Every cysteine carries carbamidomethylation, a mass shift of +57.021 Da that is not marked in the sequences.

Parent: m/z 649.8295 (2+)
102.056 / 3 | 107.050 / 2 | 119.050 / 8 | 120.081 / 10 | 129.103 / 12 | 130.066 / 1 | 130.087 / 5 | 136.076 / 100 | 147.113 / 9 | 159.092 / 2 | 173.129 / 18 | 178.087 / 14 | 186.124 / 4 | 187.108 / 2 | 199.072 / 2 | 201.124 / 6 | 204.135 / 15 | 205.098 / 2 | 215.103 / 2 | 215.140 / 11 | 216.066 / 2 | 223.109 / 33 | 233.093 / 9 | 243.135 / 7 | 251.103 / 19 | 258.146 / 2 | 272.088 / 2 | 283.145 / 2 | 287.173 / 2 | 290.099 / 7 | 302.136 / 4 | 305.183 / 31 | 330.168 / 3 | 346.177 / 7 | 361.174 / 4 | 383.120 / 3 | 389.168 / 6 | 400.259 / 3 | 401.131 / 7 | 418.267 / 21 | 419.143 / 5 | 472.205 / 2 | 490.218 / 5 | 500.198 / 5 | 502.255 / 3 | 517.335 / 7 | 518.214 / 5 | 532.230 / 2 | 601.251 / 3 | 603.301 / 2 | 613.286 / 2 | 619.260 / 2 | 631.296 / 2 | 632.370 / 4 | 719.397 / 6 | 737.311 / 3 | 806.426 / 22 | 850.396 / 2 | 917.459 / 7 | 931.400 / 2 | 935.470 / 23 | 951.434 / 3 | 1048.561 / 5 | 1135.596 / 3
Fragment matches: {"y1 +K": 147.11, "y2 +G": 204.14, "y3 +T": 305.18, "y4 +L": 418.27, "y5 +V": 517.34, "y6 +D": 632.37, "y7 +S": 719.40, "y8 +S": 806.43, "y9 +E": 935.47, "y10 +I": 1048.56, "y11 +S": 1135.60, "b2 +YS": 251.10, "y1-H2O": 129.10, "y1-NH3": 130.09, "y2-H2O": 186.12, "y2-NH3": 187.11, "y3-H2O": 287.17, "y4-H2O": 400.26, "y9-H2O": 917.46, "b2-H2O": 233.09, "b3-H2O": 346.18, "a2": 223.11, "SI-CO internal": 173.13, "SI internal": 201.12, "DV internal": 215.10, "LT internal": 215.14, "IE internal": 243.14, "SSD-H2O internal": 272.09, "SSD internal": 290.10, "SDV internal": 302.14, "SIE internal": 330.17, "SSDV internal": 389.17, "ESSD internal": 419.14, "imm(E)": 102.06, "imm(Y)": 136.08}
Leading candidate: YSIESSDVLTGK
Certainty: 99%
Close rivals: none in contention
Modified residues: none; Formula: C56H91N13O22; Monoisotopic mass: 1297.6402 Da; Matched intensity: 80%; Backbone bonds with an ion: 11 of 11; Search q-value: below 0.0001; Measured neutral mass: 1297.644 Da; Residues the ladder does not order: none

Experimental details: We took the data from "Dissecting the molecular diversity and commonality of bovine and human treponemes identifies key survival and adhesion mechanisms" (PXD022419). Conditions of this sample: material: cell pellet. Proteolytic enzyme: trypsin. Acquired on Q Exactive.